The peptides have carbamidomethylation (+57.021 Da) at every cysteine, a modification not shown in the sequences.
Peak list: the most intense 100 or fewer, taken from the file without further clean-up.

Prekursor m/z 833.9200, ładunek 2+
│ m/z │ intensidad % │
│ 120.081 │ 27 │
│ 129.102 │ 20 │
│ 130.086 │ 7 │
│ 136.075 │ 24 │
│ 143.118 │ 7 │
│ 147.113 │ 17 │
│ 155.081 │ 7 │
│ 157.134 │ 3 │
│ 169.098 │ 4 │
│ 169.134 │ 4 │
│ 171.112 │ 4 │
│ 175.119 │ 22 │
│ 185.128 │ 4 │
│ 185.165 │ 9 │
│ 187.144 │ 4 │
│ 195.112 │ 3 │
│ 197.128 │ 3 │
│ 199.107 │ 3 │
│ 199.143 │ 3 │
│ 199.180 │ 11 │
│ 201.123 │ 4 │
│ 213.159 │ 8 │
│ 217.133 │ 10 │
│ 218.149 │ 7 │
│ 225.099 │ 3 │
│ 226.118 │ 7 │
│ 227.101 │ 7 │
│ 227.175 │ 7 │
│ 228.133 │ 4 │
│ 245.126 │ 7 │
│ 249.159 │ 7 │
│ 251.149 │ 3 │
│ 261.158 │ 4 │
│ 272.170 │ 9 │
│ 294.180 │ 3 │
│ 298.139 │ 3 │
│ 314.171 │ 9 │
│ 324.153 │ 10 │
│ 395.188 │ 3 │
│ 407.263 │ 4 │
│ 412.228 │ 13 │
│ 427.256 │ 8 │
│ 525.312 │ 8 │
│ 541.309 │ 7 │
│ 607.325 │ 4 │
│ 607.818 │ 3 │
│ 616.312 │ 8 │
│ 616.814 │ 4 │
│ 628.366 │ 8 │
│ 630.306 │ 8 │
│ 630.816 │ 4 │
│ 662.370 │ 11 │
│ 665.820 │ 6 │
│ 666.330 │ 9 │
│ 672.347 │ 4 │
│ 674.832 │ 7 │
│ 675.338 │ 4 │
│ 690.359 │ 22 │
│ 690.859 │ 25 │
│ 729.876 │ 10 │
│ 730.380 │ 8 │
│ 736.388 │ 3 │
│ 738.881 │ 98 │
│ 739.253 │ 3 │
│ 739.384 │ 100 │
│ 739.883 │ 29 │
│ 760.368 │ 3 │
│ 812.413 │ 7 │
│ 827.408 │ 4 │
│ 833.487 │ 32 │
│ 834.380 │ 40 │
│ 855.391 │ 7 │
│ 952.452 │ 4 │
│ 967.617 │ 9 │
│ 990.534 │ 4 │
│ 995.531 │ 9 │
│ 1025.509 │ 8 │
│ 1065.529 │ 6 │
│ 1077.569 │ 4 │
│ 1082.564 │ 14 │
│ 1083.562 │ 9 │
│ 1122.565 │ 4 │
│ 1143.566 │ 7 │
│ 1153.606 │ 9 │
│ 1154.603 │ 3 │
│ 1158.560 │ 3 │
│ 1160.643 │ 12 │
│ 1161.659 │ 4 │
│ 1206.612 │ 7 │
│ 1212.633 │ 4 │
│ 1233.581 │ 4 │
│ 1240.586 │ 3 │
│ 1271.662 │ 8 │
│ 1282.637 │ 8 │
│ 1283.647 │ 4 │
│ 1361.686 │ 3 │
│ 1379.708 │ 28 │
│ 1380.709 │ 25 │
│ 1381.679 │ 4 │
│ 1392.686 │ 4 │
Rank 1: [Carbamyl]-FPPEASGYLHIGHAK
Match confidence: confident, 99%
Elemental formula: C77H111N21O21 | Monoisotopic mass: 1665.8263 Da | Error: -0.5 ppm | Share of listed intensity explained: 55% | Protein: Bifunctional glutamate/proline--tRNA ligase (EPRS1, P07814) | Protein positions: 202-216 | Observed mass: 1665.825 Da
Labelled peaks: immonium F (120.081), y_1-H2O (129.102), y_1-NH3 (130.086), immonium Y (136.075), y_1 (147.113), y_2-NH3 (201.123), y_2 (218.149), int PEA (298.139), int PPE (324.153), int PPEA (395.188), y_4 (412.228), y_5 (525.312), y_6 (662.370), y_13^2+ (690.359), y_13^2+ iso1 (690.859), y_14-H2O^2+ (729.876), y_14-H2O^2+ iso1 (730.380), y_14^2+ (738.881), y_14^2+ iso1 (739.384), y_14^2+ iso2 (739.883), y_9 (995.531), y_10-NH3 (1065.529), y_10 (1082.564), y_10 iso1 (1083.562), y_11 (1153.606), y_11 iso1 (1154.603), y_12 (1282.637), y_12 iso1 (1283.647), y_13-H2O (1361.686), y_13 (1379.708), y_13 iso1 (1380.709)

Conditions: The sample was sourced from Homo sapiens. Proteins were proteolysed with trypsin. Fragmentation used: HCD.